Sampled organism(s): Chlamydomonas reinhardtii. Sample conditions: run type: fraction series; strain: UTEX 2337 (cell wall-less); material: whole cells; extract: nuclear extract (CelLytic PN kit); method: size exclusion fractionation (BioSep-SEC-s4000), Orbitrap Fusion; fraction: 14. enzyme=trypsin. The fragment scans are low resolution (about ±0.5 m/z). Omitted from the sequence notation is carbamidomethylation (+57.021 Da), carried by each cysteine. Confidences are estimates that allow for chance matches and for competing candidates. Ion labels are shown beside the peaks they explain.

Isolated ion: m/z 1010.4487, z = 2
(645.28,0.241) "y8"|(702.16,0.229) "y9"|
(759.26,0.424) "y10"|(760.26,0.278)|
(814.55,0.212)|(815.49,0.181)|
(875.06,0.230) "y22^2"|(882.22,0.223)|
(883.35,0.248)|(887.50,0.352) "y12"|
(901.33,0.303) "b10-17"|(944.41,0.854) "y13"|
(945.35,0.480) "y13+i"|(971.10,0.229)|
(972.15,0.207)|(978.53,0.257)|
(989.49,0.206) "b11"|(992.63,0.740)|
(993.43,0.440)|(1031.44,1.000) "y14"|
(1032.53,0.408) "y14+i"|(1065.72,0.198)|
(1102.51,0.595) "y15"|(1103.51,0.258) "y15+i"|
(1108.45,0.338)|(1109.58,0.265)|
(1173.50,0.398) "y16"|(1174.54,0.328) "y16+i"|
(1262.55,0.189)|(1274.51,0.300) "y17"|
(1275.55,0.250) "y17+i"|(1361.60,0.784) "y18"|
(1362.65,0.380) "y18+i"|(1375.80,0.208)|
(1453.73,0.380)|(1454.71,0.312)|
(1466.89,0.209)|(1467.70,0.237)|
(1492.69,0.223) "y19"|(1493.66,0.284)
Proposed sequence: EAANAAMSTAASGGAGGGGGGGANR
Confidence: very strong, 99%
Molecular formula: C76H126N30O33S | Precursor error: +0.2 ppm | Measured neutral mass: 2018.883 Da | Order not shown by the fragments: E1-A3, N4-A6, G14-A15, G18-R25